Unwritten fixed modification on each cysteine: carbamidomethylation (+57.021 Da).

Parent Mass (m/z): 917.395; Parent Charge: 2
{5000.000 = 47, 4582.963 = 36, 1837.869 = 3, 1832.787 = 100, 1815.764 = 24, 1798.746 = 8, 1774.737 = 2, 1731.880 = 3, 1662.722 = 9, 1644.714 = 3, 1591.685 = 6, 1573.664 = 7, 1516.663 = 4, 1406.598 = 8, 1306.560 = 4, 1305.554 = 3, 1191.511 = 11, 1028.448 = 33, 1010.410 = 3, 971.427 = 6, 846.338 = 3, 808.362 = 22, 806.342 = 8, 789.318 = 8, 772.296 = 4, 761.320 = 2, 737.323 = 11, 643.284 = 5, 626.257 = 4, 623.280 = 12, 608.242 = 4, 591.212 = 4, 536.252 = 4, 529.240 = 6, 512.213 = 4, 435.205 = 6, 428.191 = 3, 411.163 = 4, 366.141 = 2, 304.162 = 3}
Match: GNAGQTNYGYANSTMER 99%
Mods: none
Calculated mass: 1832.7748 Da
What each peak is:
304.162: y_2+
411.163: b_5-NH3+
428.191: b_5+
435.205: y_3+
512.213: b_6-NH3+
529.240: b_6+
536.252: y_4+
623.280: y_5+
626.257: b_7-NH3+
643.284: b_7+
737.323: y_6+
789.318: b_8-NH3+
806.342: b_8+
808.362: y_7+
846.338: b_9-NH3+
971.427: y_8+
1028.448: y_9+
1191.511: y_10+
1305.554: y_11+
1306.560: y_11+ isotope
1406.598: y_12+
1516.663: y_13-H2O+
1573.664: y_14-H2O+
1591.685: y_14+
1644.714: y_15-H2O+
1662.722: y_15+

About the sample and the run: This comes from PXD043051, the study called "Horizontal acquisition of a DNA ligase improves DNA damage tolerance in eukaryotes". Sample: Adineta vaga. The sample: material: whole animal soluble protein extract. The protein sample was treated with trypsin for digestion. What were the spectra measured on? timsTOF Pro.